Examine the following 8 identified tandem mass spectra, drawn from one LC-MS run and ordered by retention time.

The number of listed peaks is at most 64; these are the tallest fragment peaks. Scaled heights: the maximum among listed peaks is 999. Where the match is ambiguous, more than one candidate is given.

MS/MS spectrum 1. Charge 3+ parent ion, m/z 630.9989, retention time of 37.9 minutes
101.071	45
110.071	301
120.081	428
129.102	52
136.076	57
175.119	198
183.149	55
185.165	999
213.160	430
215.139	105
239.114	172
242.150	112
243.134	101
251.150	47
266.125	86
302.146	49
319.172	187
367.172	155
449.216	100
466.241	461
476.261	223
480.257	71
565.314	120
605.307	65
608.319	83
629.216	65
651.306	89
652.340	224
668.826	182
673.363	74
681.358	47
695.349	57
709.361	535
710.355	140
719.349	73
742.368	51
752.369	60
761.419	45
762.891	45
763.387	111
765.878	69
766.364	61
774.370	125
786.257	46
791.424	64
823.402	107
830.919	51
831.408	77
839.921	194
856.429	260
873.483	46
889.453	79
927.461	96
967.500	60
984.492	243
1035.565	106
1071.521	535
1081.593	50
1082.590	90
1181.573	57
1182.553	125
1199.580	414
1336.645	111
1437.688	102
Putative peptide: IVIQTHQSGAFGSVFGSR
ID confidence: 0.99
Labelled peaks: 101.071 imm. Q, 110.071 imm. H, 120.081 imm. F, 175.119 y1, 185.165 a2, 213.160 b2, 239.114 int(TH), 242.150 int(IQ), 266.125 int(HQ), 302.146 y3-NH3, 319.172 y3, 367.172 int(QTH), 449.216 y4-NH3, 466.241 y4, 480.257 int(IQTH), 565.314 y5, 652.340 y6, 668.826 y13 2+, 709.361 y7, 719.349 y14 2+, 774.370 y15-H2O 2+, 830.919 y16-H2O 2+, 831.408 y16-NH3 2+, 839.921 y16 2+, 856.429 y8, 889.453 y17 2+, 927.461 y9, 984.492 y10, 1035.565 b10, 1071.521 y11, 1181.573 y12-H2O, 1182.553 y12-NH3, 1199.580 y12, 1336.645 y13, 1437.688 y14

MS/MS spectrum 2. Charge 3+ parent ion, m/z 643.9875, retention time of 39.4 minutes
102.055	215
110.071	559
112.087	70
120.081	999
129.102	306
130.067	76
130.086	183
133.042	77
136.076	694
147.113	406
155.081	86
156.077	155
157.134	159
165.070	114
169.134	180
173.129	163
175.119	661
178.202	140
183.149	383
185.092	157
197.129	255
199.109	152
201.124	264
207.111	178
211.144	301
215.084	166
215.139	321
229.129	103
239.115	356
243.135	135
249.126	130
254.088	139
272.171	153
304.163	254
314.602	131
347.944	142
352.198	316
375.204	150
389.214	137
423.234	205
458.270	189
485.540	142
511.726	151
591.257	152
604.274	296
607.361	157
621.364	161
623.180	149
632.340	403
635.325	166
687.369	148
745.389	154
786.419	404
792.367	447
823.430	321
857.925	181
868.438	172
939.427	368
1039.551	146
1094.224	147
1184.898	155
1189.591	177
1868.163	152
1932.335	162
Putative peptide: THLALATDPAFC(+57.02)SALGER
ID confidence: 0.99
Labelled peaks: 102.055 imm. E, 110.071 imm. H, 112.087 imm. R-NH3, 120.081 imm. F, 133.042 imm. C(cam), 175.119 y1, 239.115 b2, 304.163 y2, 352.198 b3, 423.234 b4, 607.361 b6, 632.340 y6, 792.367 y7, 823.430 b8, 939.427 y8

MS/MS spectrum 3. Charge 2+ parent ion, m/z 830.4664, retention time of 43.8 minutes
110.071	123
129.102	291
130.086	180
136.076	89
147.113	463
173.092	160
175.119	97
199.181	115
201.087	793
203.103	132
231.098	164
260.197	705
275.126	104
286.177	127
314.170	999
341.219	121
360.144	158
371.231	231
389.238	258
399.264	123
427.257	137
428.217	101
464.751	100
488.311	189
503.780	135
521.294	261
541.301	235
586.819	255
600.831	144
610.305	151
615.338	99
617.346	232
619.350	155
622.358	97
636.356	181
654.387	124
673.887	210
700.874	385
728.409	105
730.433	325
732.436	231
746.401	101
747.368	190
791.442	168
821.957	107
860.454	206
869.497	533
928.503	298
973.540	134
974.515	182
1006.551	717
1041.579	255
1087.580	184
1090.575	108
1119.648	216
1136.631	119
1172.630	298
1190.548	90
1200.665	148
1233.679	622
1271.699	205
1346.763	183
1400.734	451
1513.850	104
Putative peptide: AELINIHHLMVELK
ID confidence: 0.99
Labelled peaks: 110.071 imm. H, 129.102 y1-H2O, 130.086 y1-NH3, 147.113 y1, 173.092 a2, 201.087 b2, 260.197 y2, 275.126 int(HH), 286.177 a3, 314.170 b3, 341.219 int(LIN), 371.231 y3-H2O, 389.238 y3, 399.264 a4, 427.257 b4, 464.751 b8 2+, 488.311 y4, 503.780 y8 2+, 521.294 b9 2+, 541.301 b5, 586.819 b10 2+, 617.346 y10 2+, 619.350 y5, 636.356 b11 2+, 654.387 b6, 673.887 y11 2+, 700.874 b12 2+, 730.433 y12 2+, 732.436 y6, 791.442 b7, 821.957 precursor-NH3 2+, 869.497 y7, 928.503 b8, 1006.551 y8, 1041.579 b9, 1119.648 y9, 1172.630 b10, 1233.679 y10, 1271.699 b11, 1346.763 y11, 1400.734 b12, 1513.850 b13

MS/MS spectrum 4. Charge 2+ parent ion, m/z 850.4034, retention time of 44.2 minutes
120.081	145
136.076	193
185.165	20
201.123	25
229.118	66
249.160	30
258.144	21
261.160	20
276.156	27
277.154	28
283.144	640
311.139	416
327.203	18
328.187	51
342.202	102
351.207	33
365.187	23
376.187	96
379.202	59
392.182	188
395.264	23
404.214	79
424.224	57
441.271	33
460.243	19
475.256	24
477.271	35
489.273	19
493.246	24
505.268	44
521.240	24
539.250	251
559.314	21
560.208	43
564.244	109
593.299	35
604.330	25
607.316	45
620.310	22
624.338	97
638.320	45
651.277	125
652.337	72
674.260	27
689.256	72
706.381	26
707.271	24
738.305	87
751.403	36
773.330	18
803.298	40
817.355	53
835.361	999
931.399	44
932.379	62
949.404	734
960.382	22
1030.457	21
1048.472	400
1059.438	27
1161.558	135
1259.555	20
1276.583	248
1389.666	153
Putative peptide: FYLDLVNPSSC(+57.02)GAEK
ID confidence: 0.99
Labelled peaks: 120.081 imm. F, 136.076 imm. Y, 201.123 int(LD-CO), 229.118 int(LD), 249.160 int(YL-CO), 258.144 y2-H2O, 276.156 y2, 277.154 int(YL), 283.144 a2, 311.139 b2, 327.203 int(LVN), 328.187 int(DLV), 342.202 int(LDL), 392.182 int(YLD), 404.214 y4, 424.224 b3, 441.271 int(LDLV), 505.268 int(YLDL), 521.240 b4-H2O, 539.250 b4, 564.244 y5, 624.338 a5, 651.277 y6, 652.337 b5, 738.305 y7, 751.403 b6, 817.355 y8-H2O, 835.361 y8, 931.399 y9-H2O, 932.379 y9-NH3, 949.404 y9, 1030.457 y10-H2O, 1048.472 y10, 1161.558 y11, 1259.555 y12-NH3, 1276.583 y12, 1389.666 y13

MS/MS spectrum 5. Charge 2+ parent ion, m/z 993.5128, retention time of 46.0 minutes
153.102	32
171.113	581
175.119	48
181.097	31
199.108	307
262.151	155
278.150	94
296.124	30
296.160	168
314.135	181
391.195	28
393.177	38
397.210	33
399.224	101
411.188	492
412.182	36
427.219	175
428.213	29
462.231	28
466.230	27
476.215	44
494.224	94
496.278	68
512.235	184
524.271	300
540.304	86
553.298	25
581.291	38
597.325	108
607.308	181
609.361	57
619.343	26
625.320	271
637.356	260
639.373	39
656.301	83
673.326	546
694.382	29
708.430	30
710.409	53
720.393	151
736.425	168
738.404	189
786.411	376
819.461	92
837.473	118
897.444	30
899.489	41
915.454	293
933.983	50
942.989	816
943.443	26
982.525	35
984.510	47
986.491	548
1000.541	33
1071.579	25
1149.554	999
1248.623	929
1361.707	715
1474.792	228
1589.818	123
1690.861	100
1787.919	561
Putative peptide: TPPTDIIVYAELPNAESR
ID confidence: 0.99
Labelled peaks: 171.113 a2, 175.119 y1, 181.097 b2-H2O, 199.108 b2, 262.151 y2, 278.150 b3-H2O, 296.124 int(PTD-H2O), 296.160 b3, 314.135 int(PTD), 391.195 y3, 397.210 b4, 411.188 int(PPTD), 412.182 int(PNAE), 427.219 int(PTDI), 462.231 y4, 494.224 b5-H2O, 512.235 b5, 524.271 int(PPTDI), 540.304 int(PTDII), 597.325 a6, 607.308 b6-H2O, 625.320 b6, 637.356 int(PPTDII), 639.373 int(PTDIIV), 656.301 y6-NH3, 673.326 y6, 710.409 a7, 720.393 b7-H2O, 738.404 b7, 786.411 y7, 819.461 b8-H2O, 837.473 b8, 897.444 y8-H2O, 915.454 y8, 933.983 y17-H2O 2+, 942.989 y17 2+, 982.525 b9-H2O, 984.510 precursor-H2O 2+, 986.491 y9, 1000.541 b9, 1071.579 b10, 1149.554 y10, 1248.623 y11, 1361.707 y12, 1474.792 y13, 1589.818 y14, 1690.861 y15, 1787.919 y16

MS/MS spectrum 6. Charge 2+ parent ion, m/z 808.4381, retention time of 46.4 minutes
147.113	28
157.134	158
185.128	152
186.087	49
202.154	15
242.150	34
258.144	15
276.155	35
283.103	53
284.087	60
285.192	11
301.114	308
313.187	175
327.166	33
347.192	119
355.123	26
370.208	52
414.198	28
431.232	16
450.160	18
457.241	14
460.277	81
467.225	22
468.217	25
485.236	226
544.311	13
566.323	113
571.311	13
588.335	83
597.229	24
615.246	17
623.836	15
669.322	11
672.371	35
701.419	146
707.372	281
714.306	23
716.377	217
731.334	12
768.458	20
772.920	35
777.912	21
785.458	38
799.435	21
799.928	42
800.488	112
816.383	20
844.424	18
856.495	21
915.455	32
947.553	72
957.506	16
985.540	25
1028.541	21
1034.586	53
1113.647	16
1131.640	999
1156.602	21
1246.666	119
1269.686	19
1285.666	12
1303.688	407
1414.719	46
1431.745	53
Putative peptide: ALQGDPSFVLQIAEK
ID confidence: 0.99
Labelled peaks: 147.113 y1, 157.134 a2, 185.128 b2, 186.087 int(QG), 242.150 int(LQ), 258.144 y2-H2O, 276.155 y2, 285.192 a3, 301.114 int(QGD), 313.187 b3, 347.192 y3, 370.208 b4, 414.198 int(LQGD), 431.232 int(PSFV), 457.241 a5, 460.277 y4, 467.225 b5-H2O, 485.236 b5, 544.311 int(PSFVL), 566.323 y10 2+, 571.311 y5-NH3, 588.335 y5, 623.836 y11 2+, 669.322 b7, 672.371 int(PSFVLQ), 701.419 y6, 707.372 y13-H2O 2+, 716.377 y13 2+, 772.920 y14 2+, 799.435 precursor-H2O 2+, 799.928 precursor-NH3 2+, 800.488 y7, 816.383 b8, 915.455 b9, 947.553 y8, 1028.541 b10, 1034.586 y9, 1131.640 y10, 1156.602 b11, 1246.666 y11, 1269.686 b12, 1303.688 y12, 1414.719 y13-NH3, 1431.745 y13

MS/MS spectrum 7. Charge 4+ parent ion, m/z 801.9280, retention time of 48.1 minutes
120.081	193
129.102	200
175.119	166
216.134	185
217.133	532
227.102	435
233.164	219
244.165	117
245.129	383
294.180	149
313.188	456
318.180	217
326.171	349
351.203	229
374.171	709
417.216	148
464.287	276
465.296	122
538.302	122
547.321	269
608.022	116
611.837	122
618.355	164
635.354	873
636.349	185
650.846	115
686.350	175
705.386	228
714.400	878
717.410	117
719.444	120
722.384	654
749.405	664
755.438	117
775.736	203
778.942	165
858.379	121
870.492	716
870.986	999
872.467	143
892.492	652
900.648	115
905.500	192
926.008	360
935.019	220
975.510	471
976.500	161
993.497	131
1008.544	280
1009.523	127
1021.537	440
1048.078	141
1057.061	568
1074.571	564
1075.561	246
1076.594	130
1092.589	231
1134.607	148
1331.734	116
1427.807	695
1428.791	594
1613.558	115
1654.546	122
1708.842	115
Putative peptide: MATPGPVIPEVPFEPSKPPVIEGLSPTVYR
ID confidence: 0.90
Labelled peaks: 120.081 imm. F, 175.119 y1, 216.134 int(SK), 217.133 int(PF-CO), 227.102 int(PE), 245.129 int(PF), 294.180 int(PPV), 313.188 int(PSK), 318.180 y5 2+, 326.171 int(PEV), 351.203 int(PGPV), 374.171 int(PFE), 464.287 int(PGPVI), 538.302 y4, 635.354 y5, 686.350 int(PFEPSK), 705.386 y13-H2O 2+, 714.400 y13 2+, 722.384 y6, 749.405 b8-H2O, 870.492 y16 2+, 870.986 y16 2+ M+1, 892.492 y8, 926.008 y17-H2O 2+, 935.019 y17 2+, 975.510 b10-H2O, 993.497 b10, 1008.544 y18 2+, 1021.537 y9, 1048.078 y19-H2O 2+, 1057.061 y19 2+, 1074.571 b11-H2O, 1092.589 b11, 1134.607 y10, 1427.807 y13

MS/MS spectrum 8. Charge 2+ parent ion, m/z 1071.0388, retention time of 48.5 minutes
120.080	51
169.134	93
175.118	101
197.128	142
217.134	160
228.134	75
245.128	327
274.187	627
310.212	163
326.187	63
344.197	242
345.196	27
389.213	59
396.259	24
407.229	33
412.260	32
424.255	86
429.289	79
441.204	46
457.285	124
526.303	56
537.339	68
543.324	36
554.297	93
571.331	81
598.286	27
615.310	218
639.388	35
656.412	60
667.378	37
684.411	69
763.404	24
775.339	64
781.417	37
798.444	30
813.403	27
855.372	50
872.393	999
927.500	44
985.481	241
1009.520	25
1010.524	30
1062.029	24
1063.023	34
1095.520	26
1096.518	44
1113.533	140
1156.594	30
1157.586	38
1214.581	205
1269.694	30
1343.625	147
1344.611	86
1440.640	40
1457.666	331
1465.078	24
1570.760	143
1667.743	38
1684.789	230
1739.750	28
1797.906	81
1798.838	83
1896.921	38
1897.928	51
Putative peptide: FPVLNLNETQLPC(+57.02)PEDVR
ID confidence: 0.99
Labelled peaks: 120.080 imm. F, 169.134 int(PV-CO), 175.118 y1, 197.128 int(PV), 217.134 a2, 228.134 int(LN), 245.128 b2, 274.187 y2, 310.212 int(PVL), 326.187 b3-H2O, 344.197 b3, 389.213 y3, 424.255 int(PVLN), 429.289 a4, 457.285 b4, 537.339 int(PVLNL), 554.297 b5-NH3, 571.331 b5, 598.286 y5-NH3, 615.310 y5, 656.412 a6, 667.378 b6-NH3, 684.411 b6, 775.339 y6, 781.417 b7-NH3, 798.444 b7, 855.372 y7-NH3, 872.393 y7, 927.500 b8, 985.481 y8, 1010.524 b9-H2O, 1062.029 precursor-H2O 2+, 1095.520 y9-H2O, 1096.518 y9-NH3, 1113.533 y9, 1156.594 b10, 1214.581 y10, 1269.694 b11, 1343.625 y11, 1440.640 y12-NH3, 1457.666 y12, 1570.760 y13, 1667.743 y14-NH3, 1684.789 y14, 1797.906 y15, 1896.921 y16, 1897.928 y16 M+1

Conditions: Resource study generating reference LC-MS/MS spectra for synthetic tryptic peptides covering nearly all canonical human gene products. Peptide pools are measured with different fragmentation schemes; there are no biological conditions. Sample conditions: run type: standard. Method used for fragmentation: HCD. These are synthetic peptides, not a digest.